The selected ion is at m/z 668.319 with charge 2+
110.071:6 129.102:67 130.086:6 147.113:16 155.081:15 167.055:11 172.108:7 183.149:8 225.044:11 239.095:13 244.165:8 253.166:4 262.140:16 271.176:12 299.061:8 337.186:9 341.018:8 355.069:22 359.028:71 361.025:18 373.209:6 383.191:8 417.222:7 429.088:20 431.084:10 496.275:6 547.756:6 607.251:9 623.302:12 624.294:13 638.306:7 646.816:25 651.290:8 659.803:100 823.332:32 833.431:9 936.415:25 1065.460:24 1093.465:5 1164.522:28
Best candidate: (carb)-KVELSESEEDK
Match confidence: 0.99
Mods: carbamylation on the N-terminus | Formula: C54H90N14O25 | Theoretical neutral mass: 1334.6202 Da | Share of listed intensity explained: 52% | Bonds covered: 7 of 10 | Protein's organism: Homo sapiens | Stretches of unproven order: S5-E6, S7-E9
Ion assignments: y1-18 129.102, y1-17 130.086, y1 147.113, b1 172.108, b2-18 253.166, y2 262.140, b2 271.176, b3-17 383.191, b4-17 496.275, y5 607.251, precursor-17^2 659.803, y7 823.332, y8 936.415, y9 1065.460, y10 1164.522

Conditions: Sample: Homo sapiens. Experimental condition: strain: U2OS; treatment: untreated; time: 0 h; extract: His10-SUMO-2 conjugate purification (denaturing). Proteolysis: trypsin. Frag. method: HCD.